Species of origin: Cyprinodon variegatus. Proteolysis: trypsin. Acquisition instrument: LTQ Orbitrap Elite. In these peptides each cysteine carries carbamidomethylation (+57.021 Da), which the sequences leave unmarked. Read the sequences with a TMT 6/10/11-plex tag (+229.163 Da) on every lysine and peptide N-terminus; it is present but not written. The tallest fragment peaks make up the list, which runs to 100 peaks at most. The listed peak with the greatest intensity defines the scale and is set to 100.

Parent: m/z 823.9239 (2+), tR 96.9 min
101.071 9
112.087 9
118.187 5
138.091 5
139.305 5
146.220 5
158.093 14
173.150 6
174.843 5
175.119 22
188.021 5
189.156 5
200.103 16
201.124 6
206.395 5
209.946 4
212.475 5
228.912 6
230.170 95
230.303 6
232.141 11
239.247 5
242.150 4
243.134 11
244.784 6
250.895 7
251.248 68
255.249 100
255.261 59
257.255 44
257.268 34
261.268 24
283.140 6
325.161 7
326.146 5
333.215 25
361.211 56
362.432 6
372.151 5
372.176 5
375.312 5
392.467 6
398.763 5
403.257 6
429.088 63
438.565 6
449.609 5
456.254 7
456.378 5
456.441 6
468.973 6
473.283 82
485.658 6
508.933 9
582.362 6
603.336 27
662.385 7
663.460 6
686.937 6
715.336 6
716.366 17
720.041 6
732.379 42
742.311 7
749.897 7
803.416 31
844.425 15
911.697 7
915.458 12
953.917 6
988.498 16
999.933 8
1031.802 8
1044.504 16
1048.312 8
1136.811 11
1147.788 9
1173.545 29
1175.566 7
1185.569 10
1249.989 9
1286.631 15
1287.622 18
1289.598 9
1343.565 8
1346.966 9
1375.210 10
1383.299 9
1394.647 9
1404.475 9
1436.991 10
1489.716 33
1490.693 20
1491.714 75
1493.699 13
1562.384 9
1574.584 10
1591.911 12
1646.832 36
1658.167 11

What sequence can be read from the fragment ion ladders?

For precursor m/z 823.9239 and charge 2+: neutral mass 1645.833 Da.

y-ion series, C-terminus onward, starting at 19.018 (water plus a proton):
y1 175.119: +156.101 = R
y2 232.141: +57.022 = G
y4 473.283: +241.142 = possibly L/I + Q (order not shown)
y 716.366: +243.083 = possibly D + Q, or E + N, or G + W (order not shown)
y 844.425: +128.059 = Q
y 915.458: +71.033 = A
y 1044.504: +129.046 = E
y 1173.545: +129.041 = E
y 1286.631: +113.086 = L/I
From the end of the y ladder to the whole peptide (MH+): 360.21 = M with the terminal +229.16

From the N-terminus, the b series, with one proton (1.007) as its origin:
b1 361.211: +360.204 = M with the terminal +229.16
b3 603.336: +242.125 = possibly E + L/I (order not shown)
b4 732.379: +129.043 = E
b5 803.416: +71.037 = A
b7 988.498: +185.082 = possibly A + N, or G + Q (order not shown)

b 988.498 plus y 716.366 differs from the neutral mass plus two protons by 57.02 = G
b 988.498 plus y 473.283 differs from the neutral mass plus two protons by 186.07 = possibly W, or A + D, or E + G (order not shown)

So far the sequence reads MLEEAQG[186.07][241.142]GR, with masses in place of the unread parts. Each L may be isoleucine.

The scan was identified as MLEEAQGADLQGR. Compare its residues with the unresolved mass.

Gap 186.07 -> AD (186.064)
Gap 241.142 -> LQ (241.143)
Total: 1645.830 Da calculated, 1645.833 Da from the precursor.

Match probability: 0.99
Matched peaks: tag ion 230.170, y4 473.283, b1 361.211, b4 732.379, prec 1646.832, b5 803.416, y11 1173.545, b3 603.336, a1 333.215, y1 175.119, y7 716.366, b7 988.498, y10 1044.504, y12 1286.631, y8 844.425, y1-NH3 158.093, y9 915.458, y2 232.141, R-NH3 immonium 112.087, Q immonium 101.071, y4-NH3 456.254, internal QGAD 372.151, internal LEE 372.176